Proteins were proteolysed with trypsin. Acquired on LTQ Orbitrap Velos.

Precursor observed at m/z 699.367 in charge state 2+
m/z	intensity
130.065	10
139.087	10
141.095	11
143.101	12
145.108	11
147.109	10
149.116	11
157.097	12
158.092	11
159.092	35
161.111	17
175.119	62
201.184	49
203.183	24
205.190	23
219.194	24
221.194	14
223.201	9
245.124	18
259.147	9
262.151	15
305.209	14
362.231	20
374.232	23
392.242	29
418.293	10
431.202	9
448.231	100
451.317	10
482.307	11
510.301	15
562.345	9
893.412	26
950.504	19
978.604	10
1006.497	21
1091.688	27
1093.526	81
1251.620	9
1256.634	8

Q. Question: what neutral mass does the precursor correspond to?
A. Computed: 1396.719 Da. Method: (m/z − 1.00728) × 2.

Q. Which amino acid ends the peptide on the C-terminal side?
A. R = arginine.

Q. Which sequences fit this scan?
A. [iTRAQ8plex]-SLGSSVDWSR (99%)

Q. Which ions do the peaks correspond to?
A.
ion	m/z
y1-NH3	158.092
imm W	159.092
y1	175.119
y2-NH3	245.124
y2	262.151
b1	392.242
y3-NH3	431.202
y3	448.231
b3	562.345
y8	893.412
b7	950.504
y9	1006.497

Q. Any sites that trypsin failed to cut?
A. Count: 0.

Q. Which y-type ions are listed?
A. y1, y2, y3, y8 and y9.

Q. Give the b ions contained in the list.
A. b1, b3 and b7.